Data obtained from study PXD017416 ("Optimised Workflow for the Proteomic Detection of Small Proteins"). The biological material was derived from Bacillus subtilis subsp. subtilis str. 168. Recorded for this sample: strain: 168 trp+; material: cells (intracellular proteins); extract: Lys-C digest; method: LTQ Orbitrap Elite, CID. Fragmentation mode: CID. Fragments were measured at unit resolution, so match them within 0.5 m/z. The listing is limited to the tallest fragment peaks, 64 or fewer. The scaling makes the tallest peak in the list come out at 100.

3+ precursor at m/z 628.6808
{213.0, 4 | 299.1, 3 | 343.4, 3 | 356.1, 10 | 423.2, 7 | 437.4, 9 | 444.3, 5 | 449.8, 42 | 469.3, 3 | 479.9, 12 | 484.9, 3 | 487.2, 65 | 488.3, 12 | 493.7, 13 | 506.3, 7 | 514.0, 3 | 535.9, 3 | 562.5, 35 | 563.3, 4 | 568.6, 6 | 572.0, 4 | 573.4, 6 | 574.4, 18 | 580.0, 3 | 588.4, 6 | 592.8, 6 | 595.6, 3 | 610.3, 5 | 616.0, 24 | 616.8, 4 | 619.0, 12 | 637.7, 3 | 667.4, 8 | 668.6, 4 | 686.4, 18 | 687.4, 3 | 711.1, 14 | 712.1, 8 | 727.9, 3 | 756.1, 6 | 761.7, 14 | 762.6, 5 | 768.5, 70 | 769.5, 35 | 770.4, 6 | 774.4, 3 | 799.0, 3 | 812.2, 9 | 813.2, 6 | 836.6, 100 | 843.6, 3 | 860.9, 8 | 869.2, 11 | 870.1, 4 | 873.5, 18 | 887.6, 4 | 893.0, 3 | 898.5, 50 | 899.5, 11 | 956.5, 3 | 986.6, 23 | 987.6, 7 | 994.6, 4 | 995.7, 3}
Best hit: VIGC[+57.0215]SRSLLPDPVETLK
ID confidence: 99%
Not ruled out: -
Modified residues: carbamidomethylation on C4 | Molecular formula: C82H142N22O26S | Calculated mass: 1883.0186 Da | Protein match: Thiazole synthase (thiG, O31618) | Peptide ends: one end was not made by the enzyme | Order not fixed by the main ion series: G3-C4, S5-L8, P10-D11, P12-L16
Marked peaks: 836.6 -> y15++, 898.5 -> y8, 449.8 -> y8++, 986.6 -> b9, 686.4 -> y6, 873.5 -> b8, 493.7 -> b9++, 869.2 -> b16++, 899.5 -> y8 M+1, 437.4 -> b8++, 860.9 -> b16-NH3++ or b16-H2O++, 506.3 -> y9++, 987.6 -> b9 M+1, 687.4 -> y6 M+1, 727.9 -> y13++, 893.0 -> y16++